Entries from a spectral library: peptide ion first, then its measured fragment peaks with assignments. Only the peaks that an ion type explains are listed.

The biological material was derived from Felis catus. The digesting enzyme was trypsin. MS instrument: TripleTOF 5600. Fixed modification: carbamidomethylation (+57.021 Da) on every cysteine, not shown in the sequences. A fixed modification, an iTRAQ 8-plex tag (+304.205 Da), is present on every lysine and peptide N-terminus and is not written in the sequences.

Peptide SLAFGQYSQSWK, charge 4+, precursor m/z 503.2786
392.241 [999] = b(1)+, 451.310 [883] = y(1)+, 159.092 [771] = Imm-W, 505.328 [597] = b(2)+, 576.370 [587] = b(3)+, 136.076 [487] = Imm-Y, 305.213 [212] = cleaved tag, 477.332 [195] = a(2)+
487.326 [183] = b(2)-H2O+, 548.366 [165] = a(3)+, 724.428 [113] = y(3)+, 780.469 [99] = b(5)+, 637.405 [98] = y(2)+, 333.156 [79] = int(FGQ), 364.256 [49] = a(1)+, 908.516 [49] = b(6)+
470.263 [47] = y(5)++, 723.433 [42] = b(4)+
How sure: very high, 99%

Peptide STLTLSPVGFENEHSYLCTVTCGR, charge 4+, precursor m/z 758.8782
707.416 [999] = b(4)+, 493.285 [589] = b(2)+, 606.376 [444] = b(3)+, 1129.510 [431] = y(9)+, 853.380 [423] = y(7)+, 2125.972 [399] = y(18)+, 475.289 [381] = b(2)-H2O+, 305.211 [373] = cleaved tag
820.507 [357] = b(5)+, 175.120 [329] = y(1)+, 889.526 [328] = b(6)-H2O+, 854.356 [297] = y(14)-H2O++, 392.247 [290] = b(1)+, 907.541 [245] = b(6)+, 1216.538 [237] = y(10)+, 689.413 [224] = b(4)-H2O+
110.070 [216] = Imm-H, 136.076 [207] = Imm-Y, 476.185 [194] = y(4)-NH3+, 493.221 [185] = y(4)+, 392.169 [184] = y(3)+, 254.148 [176] = int(PVG), 158.094 [174] = y(1)-NH3+, 966.433 [174] = y(8)+
1353.612 [164] = y(11)+, 232.141 [153] = y(2)+, 588.362 [153] = b(3)-H2O+
How sure: high, 90%

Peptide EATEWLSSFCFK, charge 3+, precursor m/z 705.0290
451.314 [999] = y(1)+, 735.373 [659] = b(4)+, 159.094 [453] = Imm-W, 921.457 [398] = b(5)+, 606.333 [346] = b(3)+, 434.249 [330] = b(1)+, 505.295 [180] = b(2)+, 588.333 [180] = b(3)-H2O+
903.453 [180] = b(5)-H2O+, 905.489 [150] = y(4)+, 598.392 [150] = y(2)+, 893.464 [150] = a(5)+, 406.263 [120] = a(1)+, 1034.554 [120] = b(6)+
How sure: very high, 99%

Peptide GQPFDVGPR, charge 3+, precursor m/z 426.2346
428.264 [999] = y(4)+, 362.233 [927] = b(1)+, 543.292 [551] = y(5)+, 490.286 [547] = b(2)+, 255.146 [320] = y(2)-NH3+, 329.193 [302] = y(3)+, 787.419 [278] = y(7)+, 312.164 [272] = y(3)-NH3+
217.134 [241] = int(PF-CO), 690.359 [231] = y(6)+, 462.302 [228] = a(2)+, 473.259 [157] = b(2)-NH3+, 175.119 [147] = y(1)+, 305.212 [102] = cleaved tag, 272.169 [89] = y(2)+, 127.085 [84] = int(GP-CO)
411.229 [81] = y(4)-NH3+, 526.268 [65] = y(5)-NH3+, 245.130 [54] = int(PF), 155.083 [50] = int(GP), 263.102 [40] = int(FD), 334.241 [40] = a(1)+, 769.394 [31] = y(7)-H2O+, 525.284 [27] = y(5)-H2O+
849.457 [21] = b(5)+, 832.400 [15] = b(5)-NH3+, 672.344 [13] = y(6)-H2O+
How sure: very high, 99%

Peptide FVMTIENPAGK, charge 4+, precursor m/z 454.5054
451.320 [999] = y(1)+, 452.285 [999] = b(1)+, 508.336 [796] = y(2)+, 551.354 [638] = b(2)+, 676.421 [453] = y(4)+, 424.286 [363] = a(1)+, 783.440 [240] = b(4)+, 682.372 [187] = y(10)++
682.399 [175] = b(3)+, 579.367 [174] = y(3)+, 104.054 [163] = Imm-M, 491.309 [152] = y(2)-NH3+, 490.327 [87] = y(2)-H2O+
How sure: high, 90%